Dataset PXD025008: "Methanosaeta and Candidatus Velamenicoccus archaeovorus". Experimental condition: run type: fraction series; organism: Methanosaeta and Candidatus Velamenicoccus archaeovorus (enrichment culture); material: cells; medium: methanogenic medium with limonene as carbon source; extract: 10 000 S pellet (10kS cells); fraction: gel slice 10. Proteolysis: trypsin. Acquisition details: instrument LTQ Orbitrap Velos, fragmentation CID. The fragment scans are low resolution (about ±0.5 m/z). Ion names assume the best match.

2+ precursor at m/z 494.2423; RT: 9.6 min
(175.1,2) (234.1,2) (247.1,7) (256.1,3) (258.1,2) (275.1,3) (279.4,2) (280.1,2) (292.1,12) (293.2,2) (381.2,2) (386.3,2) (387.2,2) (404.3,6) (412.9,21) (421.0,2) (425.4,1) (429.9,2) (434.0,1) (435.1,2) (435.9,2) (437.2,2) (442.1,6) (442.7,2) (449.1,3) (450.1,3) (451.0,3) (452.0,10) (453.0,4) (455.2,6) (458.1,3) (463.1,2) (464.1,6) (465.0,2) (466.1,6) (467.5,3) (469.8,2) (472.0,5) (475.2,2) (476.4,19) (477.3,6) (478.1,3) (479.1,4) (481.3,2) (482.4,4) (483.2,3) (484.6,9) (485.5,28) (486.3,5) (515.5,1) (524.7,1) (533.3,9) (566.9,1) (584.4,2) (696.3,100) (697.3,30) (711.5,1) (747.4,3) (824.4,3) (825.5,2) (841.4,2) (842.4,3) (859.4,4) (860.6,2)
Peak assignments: 275.1 b2-NH3; 292.1 b2; 386.3 y3-H2O; 404.3 y3; 412.9 y6++; 455.2 b3; 485.5 precursor-H2O++; 533.3 y4; 584.4 b4; 696.3 y5; 697.3 y5 M+1; 841.4 b6
Putative IDs:
1. YKYEQEK: 99%
Molecular formula: C45H66N10O15
Error: -0.9 ppm
Matched intensity: 56%
Order not fixed by the main ion series: Q5-E6